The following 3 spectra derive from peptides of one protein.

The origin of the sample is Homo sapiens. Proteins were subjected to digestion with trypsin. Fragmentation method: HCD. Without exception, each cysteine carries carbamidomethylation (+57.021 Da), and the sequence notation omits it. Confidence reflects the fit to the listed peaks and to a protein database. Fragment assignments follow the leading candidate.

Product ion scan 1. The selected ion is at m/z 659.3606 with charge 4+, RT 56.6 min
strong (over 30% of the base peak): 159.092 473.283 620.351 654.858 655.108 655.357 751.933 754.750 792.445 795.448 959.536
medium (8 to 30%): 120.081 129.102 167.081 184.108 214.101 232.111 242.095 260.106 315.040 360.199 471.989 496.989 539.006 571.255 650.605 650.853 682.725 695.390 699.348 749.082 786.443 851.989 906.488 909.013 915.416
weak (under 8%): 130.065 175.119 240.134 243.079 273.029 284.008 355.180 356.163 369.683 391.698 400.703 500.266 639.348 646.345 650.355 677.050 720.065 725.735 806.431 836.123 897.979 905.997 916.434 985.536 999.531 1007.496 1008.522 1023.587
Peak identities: [(120.081, "immonium F"), (159.092, "immonium W"), (175.119, "y1"), (232.111, "a2"), (242.095, "b2-H2O"), (243.079, "b2-NH3"), (260.106, "b2"), (355.180, "b3-H2O"), (356.163, "b3-NH3"), (360.199, "y3"), (400.703, "b7-H2O++"), (473.283, "y4"), (571.255, "b5-H2O"), (620.351, "y5"), (654.858, "precursor-H2O++++"), (655.108, "precursor-NH3++++"), (655.357, "precursor-NH3++++ isotope"), (682.725, "y17+++"), (695.390, "y11++"), (699.348, "b6-H2O"), (725.735, "y18+++"), (751.933, "y12++"), (754.750, "y19+++"), (786.443, "y13-H2O++"), (792.445, "y20+++"), (795.448, "y13++"), (806.431, "y6"), (836.123, "y21+++"), (851.989, "y14++"), (905.997, "b16-H2O++"), (906.488, "b16-NH3++"), (909.013, "y15++"), (915.416, "b8-NH3"), (959.536, "y16++"), (999.531, "b17-NH3++"), (1007.496, "y8"), (1023.587, "y17++")]
Candidate peptides:
1. QMLSEKTNLSLLRISNWFINAR, probability 99%

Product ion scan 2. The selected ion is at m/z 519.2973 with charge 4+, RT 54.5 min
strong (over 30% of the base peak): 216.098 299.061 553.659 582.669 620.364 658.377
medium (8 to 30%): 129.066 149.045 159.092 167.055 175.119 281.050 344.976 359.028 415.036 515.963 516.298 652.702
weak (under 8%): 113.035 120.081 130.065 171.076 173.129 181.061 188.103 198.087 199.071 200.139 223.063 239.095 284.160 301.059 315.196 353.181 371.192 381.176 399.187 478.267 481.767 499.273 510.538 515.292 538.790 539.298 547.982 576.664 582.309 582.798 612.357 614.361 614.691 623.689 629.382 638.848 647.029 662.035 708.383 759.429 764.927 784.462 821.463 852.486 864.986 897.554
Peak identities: [(120.081, "immonium F"), (159.092, "immonium W"), (175.119, "y1"), (188.103, "a2"), (198.087, "b2-H2O"), (199.071, "b2-NH3"), (216.098, "b2"), (315.196, "y5++"), (399.187, "b4-NH3"), (478.267, "y11+++"), (481.767, "y7++"), (499.273, "y4-NH3"), (515.963, "y12+++"), (516.298, "y4"), (538.790, "y8++"), (553.659, "y13+++"), (582.309, "y9++"), (582.669, "y14+++"), (612.357, "y5-NH3"), (620.364, "y15+++"), (629.382, "y5"), (638.848, "y10++"), (658.377, "y16+++"), (708.383, "y11-NH3++"), (759.429, "y6-NH3"), (764.927, "y12-NH3++"), (821.463, "y13-NH3++"), (864.986, "y14-NH3++")]
Candidate peptides:
1. TNLSLLRISNWFINARR, probability 99%

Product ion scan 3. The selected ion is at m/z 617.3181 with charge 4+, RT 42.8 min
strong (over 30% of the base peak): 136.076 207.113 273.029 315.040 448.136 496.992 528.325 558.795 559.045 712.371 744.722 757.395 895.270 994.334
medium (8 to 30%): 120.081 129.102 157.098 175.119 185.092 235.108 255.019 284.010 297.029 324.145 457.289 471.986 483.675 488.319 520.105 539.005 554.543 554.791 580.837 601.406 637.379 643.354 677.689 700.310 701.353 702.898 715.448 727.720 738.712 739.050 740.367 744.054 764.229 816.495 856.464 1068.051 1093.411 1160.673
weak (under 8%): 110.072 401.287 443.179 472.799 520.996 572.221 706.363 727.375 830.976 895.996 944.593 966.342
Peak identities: [(136.076, "immonium Y"), (175.119, "y1"), (207.113, "a2"), (235.108, "b2"), (401.287, "y3"), (443.179, "PSEE internal"), (472.799, "y8++"), (488.319, "y4"), (558.795, "y19++++"), (559.045, "y19++++ isotope"), (572.221, "PSEEE internal"), (580.837, "y10++"), (601.406, "y5"), (637.379, "y11++"), (702.898, "y12++"), (712.371, "y18+++"), (715.448, "y6"), (744.722, "y19+++"), (816.495, "y7"), (830.976, "y14++"), (944.593, "y8"), (1068.051, "y18++"), (1160.673, "y10")]
Candidate peptides:
1. AYPSEEEKQMLSEKTNLSLLR, probability 99%

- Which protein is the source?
  Homeobox protein TGIF2LY (TGIF2LY, Q8IUE0).

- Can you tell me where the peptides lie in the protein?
  AYPSEEEKQMLSEKTNLSLLR (76-96), QMLSEKTNLSLLRISNWFINAR (84-105), TNLSLLRISNWFINARR (90-106).

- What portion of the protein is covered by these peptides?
  The peptides cover 31 of the 185 residues, i.e. 17%.